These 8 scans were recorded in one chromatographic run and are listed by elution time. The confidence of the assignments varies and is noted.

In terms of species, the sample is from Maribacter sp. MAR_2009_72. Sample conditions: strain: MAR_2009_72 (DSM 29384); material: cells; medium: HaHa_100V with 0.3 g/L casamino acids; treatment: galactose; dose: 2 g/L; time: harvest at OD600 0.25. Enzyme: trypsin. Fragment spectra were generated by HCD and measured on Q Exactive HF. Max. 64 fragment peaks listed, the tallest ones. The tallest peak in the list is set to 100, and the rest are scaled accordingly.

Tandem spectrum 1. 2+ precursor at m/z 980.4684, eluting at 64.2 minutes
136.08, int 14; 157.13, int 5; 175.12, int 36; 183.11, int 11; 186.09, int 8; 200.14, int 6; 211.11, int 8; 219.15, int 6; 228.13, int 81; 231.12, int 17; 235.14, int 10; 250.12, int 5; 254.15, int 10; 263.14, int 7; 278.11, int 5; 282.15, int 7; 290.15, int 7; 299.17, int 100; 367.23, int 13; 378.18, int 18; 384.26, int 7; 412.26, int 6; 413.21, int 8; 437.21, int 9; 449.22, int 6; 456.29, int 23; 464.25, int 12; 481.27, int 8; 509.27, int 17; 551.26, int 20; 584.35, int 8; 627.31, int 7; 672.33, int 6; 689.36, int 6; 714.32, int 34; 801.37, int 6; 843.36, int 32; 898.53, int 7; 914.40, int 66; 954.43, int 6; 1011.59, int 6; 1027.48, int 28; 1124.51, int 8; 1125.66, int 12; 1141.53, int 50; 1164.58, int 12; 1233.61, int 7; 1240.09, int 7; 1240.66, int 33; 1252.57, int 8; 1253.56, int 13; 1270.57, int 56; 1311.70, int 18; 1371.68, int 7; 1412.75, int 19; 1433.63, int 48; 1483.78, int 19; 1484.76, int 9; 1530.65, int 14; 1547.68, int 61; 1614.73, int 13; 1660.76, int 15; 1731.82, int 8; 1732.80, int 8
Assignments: b3 (299.17) | b2 (228.13) | y7 (914.40) | y12 (1547.68) | y10 (1270.57) | y9 (1141.53) | y11 (1433.63) | y1 (175.12) | y5 (714.32) | y6 (843.36) | y8 (1027.48) | y4 (551.26) | b5-NH3 (509.27) | y13 (1660.76) | Imm-Y (136.08) | y12-NH3 (1530.65) | y10-NH3 (1253.56) | y3 (437.21) | int. NA (186.09) | y9-NH3 (1124.51) | int. NALN (413.21) | y10-H2O (1252.57) | b2-NH3 (211.11) | a4 (384.26) | y2 (290.15) | b3-NH3 (282.15) | b6-NH3 (672.33) | b6 (689.36) | b4 (412.26) | b7-NH3 (801.37) | a2 (200.14) | int. NY (278.11) | int. NY-CO (250.12)
Rank 1: LNALNYENLAEYNFDR at M+1
Match confidence: secure
Calculated monoisotopic mass: 1957.9170 Da

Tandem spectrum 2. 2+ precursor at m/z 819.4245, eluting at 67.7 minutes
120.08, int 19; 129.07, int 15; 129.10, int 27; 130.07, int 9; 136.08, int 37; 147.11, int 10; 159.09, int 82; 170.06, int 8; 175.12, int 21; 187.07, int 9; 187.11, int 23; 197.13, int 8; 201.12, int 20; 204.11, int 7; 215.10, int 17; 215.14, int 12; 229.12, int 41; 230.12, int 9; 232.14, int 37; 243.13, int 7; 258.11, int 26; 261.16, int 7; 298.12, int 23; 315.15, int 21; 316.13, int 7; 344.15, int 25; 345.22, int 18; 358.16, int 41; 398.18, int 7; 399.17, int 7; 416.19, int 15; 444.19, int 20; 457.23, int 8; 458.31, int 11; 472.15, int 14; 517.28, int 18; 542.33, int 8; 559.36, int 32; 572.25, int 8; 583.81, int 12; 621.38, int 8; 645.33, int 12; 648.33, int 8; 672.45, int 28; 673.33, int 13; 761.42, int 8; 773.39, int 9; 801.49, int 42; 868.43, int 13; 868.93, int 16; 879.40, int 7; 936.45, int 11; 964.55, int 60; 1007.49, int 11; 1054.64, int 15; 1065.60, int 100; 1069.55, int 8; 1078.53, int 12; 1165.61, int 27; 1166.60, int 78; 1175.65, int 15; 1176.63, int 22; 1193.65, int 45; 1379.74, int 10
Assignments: y9 (1065.60) | Imm-W (159.09) | y8 (964.55) | y10 (1193.65) | y7 (801.49) | Imm-Y (136.08) | y2 (232.14) | y5 (559.36) | y6 (672.45) | b3 (258.11) | y10-NH3 (1176.63) | y1 (175.12) | int. WQ (315.15) | b4 (444.19) | y3 (345.22) | a4 (416.19) | y10-H2O (1175.65) | b2 (129.07) | int. IT (215.14) | y4 (458.31) | y11 (1379.74) | int. GE (187.07) | b5 (572.25) | int. IT-H2O (197.13) | y5-NH3 (542.33) | int. EI (243.13)
Rank 1: AGEWQTYEITLIGR at M+1
Match confidence: secure
Calculated monoisotopic mass: 1635.8257 Da

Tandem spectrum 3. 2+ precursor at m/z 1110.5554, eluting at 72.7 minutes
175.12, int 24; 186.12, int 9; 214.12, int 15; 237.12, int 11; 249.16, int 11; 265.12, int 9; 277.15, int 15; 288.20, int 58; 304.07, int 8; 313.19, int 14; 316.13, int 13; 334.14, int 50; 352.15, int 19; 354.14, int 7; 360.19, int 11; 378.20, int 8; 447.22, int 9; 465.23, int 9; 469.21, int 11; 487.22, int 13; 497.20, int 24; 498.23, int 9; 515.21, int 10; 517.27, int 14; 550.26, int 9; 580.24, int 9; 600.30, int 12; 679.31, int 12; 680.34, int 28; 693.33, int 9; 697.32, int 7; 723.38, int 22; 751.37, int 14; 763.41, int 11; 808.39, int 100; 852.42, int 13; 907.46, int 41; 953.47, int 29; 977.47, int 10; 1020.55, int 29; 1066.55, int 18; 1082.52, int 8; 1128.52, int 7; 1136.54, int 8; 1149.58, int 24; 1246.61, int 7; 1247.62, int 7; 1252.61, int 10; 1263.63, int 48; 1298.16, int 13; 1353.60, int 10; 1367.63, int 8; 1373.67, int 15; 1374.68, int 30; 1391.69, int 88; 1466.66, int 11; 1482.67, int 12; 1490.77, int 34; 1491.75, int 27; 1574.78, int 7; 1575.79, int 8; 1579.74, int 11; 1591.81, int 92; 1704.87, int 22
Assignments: y7 (808.39) | y14 (1591.81) | y12 (1391.69) | y2 (288.20) | b3-H2O (334.14) | y11 (1263.63) | y8 (907.46) | y13 (1490.77) | y12-H2O isotope (1374.68) | y9 (1020.55) | y5 (680.34) | b4-H2O (497.20) | y10 (1149.58) | y1 (175.12) | b3 (352.15) | y12-H2O (1373.67) | int. YI (277.15) | y4 (517.27) | y6 (751.37) | a4 (487.22) | int. TYI-H2O (360.19) | int. TY-CO (237.12) | int. YI-CO (249.16) | b4 (515.21) | int. TY (265.12) | int. STYI (465.23) | int. TYI (378.20) | y11-NH3 (1246.61) | y14-NH3 (1574.78)
Rank 1: YSTYITVQNELVGAYNDLR at M+1
Match confidence: secure
Calculated monoisotopic mass: 2218.0906 Da

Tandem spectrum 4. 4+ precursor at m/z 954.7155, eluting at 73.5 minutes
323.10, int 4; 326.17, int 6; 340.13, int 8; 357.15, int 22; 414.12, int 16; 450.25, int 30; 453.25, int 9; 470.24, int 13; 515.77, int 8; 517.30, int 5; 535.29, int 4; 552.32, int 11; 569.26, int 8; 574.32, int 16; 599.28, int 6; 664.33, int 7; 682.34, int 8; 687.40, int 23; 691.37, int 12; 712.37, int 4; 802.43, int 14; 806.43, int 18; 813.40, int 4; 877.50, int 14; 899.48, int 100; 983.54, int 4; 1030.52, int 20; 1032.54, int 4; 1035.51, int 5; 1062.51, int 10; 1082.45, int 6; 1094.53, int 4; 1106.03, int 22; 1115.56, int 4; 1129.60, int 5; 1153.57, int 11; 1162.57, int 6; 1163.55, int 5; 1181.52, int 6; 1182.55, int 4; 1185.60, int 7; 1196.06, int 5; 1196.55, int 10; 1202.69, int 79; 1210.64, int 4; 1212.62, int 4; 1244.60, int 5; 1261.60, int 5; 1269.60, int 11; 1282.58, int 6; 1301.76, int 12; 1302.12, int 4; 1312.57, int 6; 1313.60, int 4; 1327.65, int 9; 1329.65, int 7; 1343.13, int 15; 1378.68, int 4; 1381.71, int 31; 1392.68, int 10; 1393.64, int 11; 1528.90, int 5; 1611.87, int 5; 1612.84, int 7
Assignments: y9 (899.48) | y9^2 (450.25) | y7 (687.40) | b3 (357.15) | y20^2 (1106.03) | y10 (1030.52) | y6 (574.32) | b23^2 (1343.13) | y8 (802.43) | b4 (470.24) | y21-H2O^2 (1153.57) | b22^2 (1269.60) | b24^2 (1392.68) | y19^2 (1062.51) | b12 (1327.65) | b3-NH3 (340.13) | y10^2 (515.77) | int. PDIGGE (569.26) | b12^2 (664.33) | b5 (599.28) | int. PDI (326.17) | y21^2 (1162.57) | y11 (1129.60) | y5 (517.30) | b21^2 (1196.06) | b6 (712.37) | b11 (1212.62) | b7 (813.40)
Rank 1: NNQIELTDKGVDYISGEQDRDFFVMPDIGGEIAK at M+2
Match confidence: secure
Calculated monoisotopic mass: 3812.8203 Da

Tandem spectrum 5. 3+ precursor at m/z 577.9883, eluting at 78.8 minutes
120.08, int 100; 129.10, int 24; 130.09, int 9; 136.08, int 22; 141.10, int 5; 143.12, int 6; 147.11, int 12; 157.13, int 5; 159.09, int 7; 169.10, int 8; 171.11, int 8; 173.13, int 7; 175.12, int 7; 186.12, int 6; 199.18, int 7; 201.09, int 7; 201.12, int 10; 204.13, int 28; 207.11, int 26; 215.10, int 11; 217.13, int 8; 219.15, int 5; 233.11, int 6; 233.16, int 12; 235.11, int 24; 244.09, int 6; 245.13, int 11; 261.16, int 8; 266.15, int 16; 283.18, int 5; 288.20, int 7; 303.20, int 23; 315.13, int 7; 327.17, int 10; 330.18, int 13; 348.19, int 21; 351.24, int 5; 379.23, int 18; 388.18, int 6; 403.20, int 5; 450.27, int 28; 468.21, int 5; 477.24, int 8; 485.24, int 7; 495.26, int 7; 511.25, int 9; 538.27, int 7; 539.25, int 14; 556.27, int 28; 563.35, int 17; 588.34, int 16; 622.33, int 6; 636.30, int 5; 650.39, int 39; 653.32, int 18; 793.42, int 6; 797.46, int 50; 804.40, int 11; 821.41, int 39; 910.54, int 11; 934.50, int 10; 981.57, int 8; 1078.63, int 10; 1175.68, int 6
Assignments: Imm-F (120.08) | y7 (797.46) | y6 (650.39) | b9 (821.41) | b6 (556.27) | y2 (204.13) | y4 (450.27) | int. FS-CO (207.11) | int. FS (235.11) | y1-H2O (129.10) | y3 (303.20) | int. IFS (348.19) | b7 (653.32) | int. PPAI (379.23) | y5 (563.35) | int. APP (266.15) | y11^2 (588.34) | b6-NH3 (539.25) | int. IFS-H2O (330.18) | y1 (147.11) | int. IF-CO (233.16) | y8 (910.54) | int. SI (201.12) | y10 (1078.63) | b10 (934.50) | y1-NH3 (130.09) | y9 (981.57) | int. IF (261.16) | int. AP (169.10) | b2 (171.11) | int. EA (201.09) | int. FSIF (495.26) | b5 (485.24) | int. ANE (315.13) | int. SI-CO (173.13) | b6-H2O (538.27) | a9 (793.42) | y2-H2O (186.12) | a2 (143.12) | y11 (1175.68) | int. NE (244.09) | b5-NH3 (468.21) | int. AP-CO (141.10) | b7-NH3 (636.30)
Rank 1: LGANEAPPAIFSIFVGK at M+1
Match confidence: secure
Calculated monoisotopic mass: 1729.9403 Da

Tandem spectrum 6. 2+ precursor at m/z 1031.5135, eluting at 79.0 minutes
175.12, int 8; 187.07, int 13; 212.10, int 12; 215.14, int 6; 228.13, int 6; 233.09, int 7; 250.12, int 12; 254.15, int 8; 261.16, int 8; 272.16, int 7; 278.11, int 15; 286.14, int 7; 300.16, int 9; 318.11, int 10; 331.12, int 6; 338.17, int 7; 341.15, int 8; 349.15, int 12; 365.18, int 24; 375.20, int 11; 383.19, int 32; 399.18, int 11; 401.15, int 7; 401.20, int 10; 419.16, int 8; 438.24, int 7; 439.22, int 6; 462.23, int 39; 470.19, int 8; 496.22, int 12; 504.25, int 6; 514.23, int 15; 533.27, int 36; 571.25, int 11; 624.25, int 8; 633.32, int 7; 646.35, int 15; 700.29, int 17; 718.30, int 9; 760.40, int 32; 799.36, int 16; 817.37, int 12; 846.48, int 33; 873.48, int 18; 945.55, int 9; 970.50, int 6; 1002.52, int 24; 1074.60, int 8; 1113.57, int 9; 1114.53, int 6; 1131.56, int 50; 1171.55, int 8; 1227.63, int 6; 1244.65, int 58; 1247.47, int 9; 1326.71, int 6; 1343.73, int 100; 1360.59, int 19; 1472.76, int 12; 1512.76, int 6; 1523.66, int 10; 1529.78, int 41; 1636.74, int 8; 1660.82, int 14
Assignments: y11 (1244.65) | y10 (1131.56) | y14 (1529.78) | y4 (462.23) | y5 (533.27) | b4-H2O (383.19) | y7 (760.40) | y9 (1002.52) | y8 (873.48) | b7-H2O (700.29) | b8-H2O (799.36) | b5-H2O (514.23) | y6 (646.35) | y15 (1660.82) | b2 (187.07) | b8 (817.37) | y13 (1472.76) | b6-H2O (571.25) | y3 (375.20) | int. MGE (318.11) | b4 (401.20) | b3 (300.16) | b7 (718.30) | y2 (261.16) | int. TMGE (419.16) | int. TM (233.09) | int. GEV (286.14) | a3 (272.16) | int. IN (228.13) | y14-NH3 (1512.76) | y10-NH3 (1114.53) | int. LT (215.14)
Rank 1: EGLTMGEVIEEINLASNNK at M+1
Match confidence: secure
Calculated monoisotopic mass: 2060.0096 Da

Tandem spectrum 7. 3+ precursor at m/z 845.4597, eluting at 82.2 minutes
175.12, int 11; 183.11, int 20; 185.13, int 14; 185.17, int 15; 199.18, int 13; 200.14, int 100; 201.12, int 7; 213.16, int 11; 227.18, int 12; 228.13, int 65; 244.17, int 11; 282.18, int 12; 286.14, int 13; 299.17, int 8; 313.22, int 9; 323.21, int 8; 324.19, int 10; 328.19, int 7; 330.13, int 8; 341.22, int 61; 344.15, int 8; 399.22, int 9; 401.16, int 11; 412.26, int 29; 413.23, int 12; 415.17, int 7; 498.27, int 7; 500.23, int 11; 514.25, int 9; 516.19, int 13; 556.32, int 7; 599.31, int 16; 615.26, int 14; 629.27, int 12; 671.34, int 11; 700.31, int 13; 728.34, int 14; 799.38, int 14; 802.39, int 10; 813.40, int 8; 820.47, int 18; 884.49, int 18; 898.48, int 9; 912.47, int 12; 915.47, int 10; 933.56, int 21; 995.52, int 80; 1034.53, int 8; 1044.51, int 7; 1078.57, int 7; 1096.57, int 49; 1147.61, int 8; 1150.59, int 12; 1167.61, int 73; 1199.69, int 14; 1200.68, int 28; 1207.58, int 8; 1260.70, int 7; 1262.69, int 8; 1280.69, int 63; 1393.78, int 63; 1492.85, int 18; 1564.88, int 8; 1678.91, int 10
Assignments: a2 (200.14) | y7 (995.52) | y9 (1167.61) | b2 (228.13) | y11 (1393.78) | y10 (1280.69) | b3 (341.22) | y8 (1096.57) | b4 (412.26) | y12 (1492.85) | y4 (599.31) | int. VI-CO (185.17) | int. LA (185.13) | int. LL-CO (199.18) | int. VDA (286.14) | int. LL (227.18) | y3 (413.23) | int. VI (213.16) | y1 (175.12) | y14 (1678.91) | b3-NH3 (324.19) | a3 (313.22) | int. DAVI (399.22) | y6 (898.48) | int. DDV (330.13) | b3-H2O (323.21) | int. LDD (344.15) | y10-H2O (1262.69) | y8-H2O (1078.57) | y7^2 (498.27)
Rank 1: NLLALDDVDAVIIATPWLWHTR at M+2
Match confidence: secure
Calculated monoisotopic mass: 2531.3536 Da

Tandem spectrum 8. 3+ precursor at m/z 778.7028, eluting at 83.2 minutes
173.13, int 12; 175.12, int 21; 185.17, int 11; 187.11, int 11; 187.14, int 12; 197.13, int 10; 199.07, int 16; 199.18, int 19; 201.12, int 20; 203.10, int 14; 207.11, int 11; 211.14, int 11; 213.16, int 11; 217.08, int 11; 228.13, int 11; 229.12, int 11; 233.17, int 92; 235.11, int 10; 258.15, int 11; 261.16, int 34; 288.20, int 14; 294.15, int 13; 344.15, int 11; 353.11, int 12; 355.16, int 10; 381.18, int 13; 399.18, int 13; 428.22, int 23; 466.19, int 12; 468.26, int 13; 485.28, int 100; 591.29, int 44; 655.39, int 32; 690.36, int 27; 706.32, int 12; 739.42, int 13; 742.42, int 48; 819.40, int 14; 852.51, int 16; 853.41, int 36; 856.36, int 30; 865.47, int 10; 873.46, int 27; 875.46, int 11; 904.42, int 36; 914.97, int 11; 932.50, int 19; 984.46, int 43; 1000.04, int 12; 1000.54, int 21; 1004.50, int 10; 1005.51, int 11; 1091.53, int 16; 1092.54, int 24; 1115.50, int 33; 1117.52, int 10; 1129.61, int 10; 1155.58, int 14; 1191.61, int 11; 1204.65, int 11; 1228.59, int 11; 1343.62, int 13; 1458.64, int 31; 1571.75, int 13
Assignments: a2 (233.17) | y5 (591.29) | y8 (984.46) | y7 (853.41) | b2 (261.16) | y9 (1115.50) | y12 (1458.64) | y6 (690.36) | y4 (428.22) | y11 (1343.62) | y10 (1228.59) | int. GSL (258.15) | int. LDD (344.15)
Rank 1: LFENGSLLDDLMMYVYSGHK at M+2
Match confidence: favoured
Lower-ranked matches: LFEN[Deamidated]GSLLDDLMM[Oxidation]FVYSGHK at M+1 (outside chance)